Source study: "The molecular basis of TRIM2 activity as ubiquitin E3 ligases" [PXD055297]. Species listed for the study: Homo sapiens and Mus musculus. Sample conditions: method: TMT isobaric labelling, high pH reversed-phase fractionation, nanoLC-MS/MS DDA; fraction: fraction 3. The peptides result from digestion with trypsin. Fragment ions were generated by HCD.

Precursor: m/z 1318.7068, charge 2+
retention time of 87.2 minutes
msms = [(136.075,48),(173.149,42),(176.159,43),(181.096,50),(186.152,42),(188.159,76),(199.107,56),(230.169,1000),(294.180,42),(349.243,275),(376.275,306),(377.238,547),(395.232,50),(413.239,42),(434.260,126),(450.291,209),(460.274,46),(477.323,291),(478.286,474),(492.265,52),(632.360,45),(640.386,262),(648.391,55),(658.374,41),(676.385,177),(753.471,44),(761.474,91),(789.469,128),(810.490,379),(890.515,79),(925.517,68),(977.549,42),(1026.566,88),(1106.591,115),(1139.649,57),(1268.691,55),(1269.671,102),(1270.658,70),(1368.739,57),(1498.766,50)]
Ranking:
- (+229.16)-FTPTLTSEYVELTDGLYTK(+229.16) [0.99]
Mods: a TMT 6/10/11-plex tag on the N-terminus and a TMT 6/10/11-plex tag on K19
Molecular formula: C116[13C]8H192N22[15N]2O38
Calculated mass: 2635.4038 Da
Share of listed intensity explained: 86%
Source protein: Polynucleotide 5'-hydroxyl-kinase NOL9 (Nol9, Q3TZX8)
Organism: Mus musculus
Precursor neutral mass: 2635.399 Da
Ions assigned: [(136.075, "Y immonium"), (181.096, "internal TP-H2O"), (199.107, "internal TP"), (230.169, "whole tag"), (349.243, "a1+"), (376.275, "y1+"), (377.238, "b1+"), (413.239, "internal TPTL"), (450.291, "a2+"), (460.274, "b2-H2O+"), (477.323, "y2+"), (478.286, "b2+"), (640.386, "y3+"), (648.391, "a4+"), (658.374, "b4-H2O+"), (676.385, "b4+"), (753.471, "y4+"), (761.474, "a5+"), (789.469, "b5+"), (810.490, "y5+"), (890.515, "b6+"), (925.517, "y6+"), (977.549, "b7+"), (1026.566, "y7+"), (1106.591, "b8+"), (1139.649, "y8+"), (1268.691, "y9+")]